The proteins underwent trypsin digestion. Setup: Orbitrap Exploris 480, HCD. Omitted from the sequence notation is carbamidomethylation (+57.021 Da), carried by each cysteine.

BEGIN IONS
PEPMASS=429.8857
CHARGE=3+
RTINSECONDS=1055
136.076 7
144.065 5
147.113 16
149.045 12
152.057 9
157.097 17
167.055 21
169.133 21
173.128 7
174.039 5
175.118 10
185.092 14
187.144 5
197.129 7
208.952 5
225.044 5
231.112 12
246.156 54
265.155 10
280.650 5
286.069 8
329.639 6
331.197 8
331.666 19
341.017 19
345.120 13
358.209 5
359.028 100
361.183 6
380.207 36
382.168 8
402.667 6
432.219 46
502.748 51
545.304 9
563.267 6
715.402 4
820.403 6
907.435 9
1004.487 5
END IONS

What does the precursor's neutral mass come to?
First m/z − 1.00728, then × 3: 1286.635 Da.

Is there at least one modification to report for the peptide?
No modification to report.

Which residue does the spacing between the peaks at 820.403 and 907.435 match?
Subtraction gives 87.032, which matches the residue mass of serine (S) (87.032).

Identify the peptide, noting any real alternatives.
1. SPVPSEKAESEK (confident)

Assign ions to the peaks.
y1 (147.113), y5 (563.267), y7 (820.403), y8 (907.435), y9 (1004.487), y9++ (502.748), b2 (185.092), a2 (157.097)

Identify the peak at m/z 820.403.
The annotation at m/z 820.403 is y7, which stands for the last 7 residues (EKAESEK), charge 1+.

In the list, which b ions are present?
b2.

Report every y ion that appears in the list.
y1, y5, y7, y8 and y9.

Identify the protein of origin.
Neurofilament protein (NF220, Q25388, Doryteuthis pealeii), residues 921 to 932.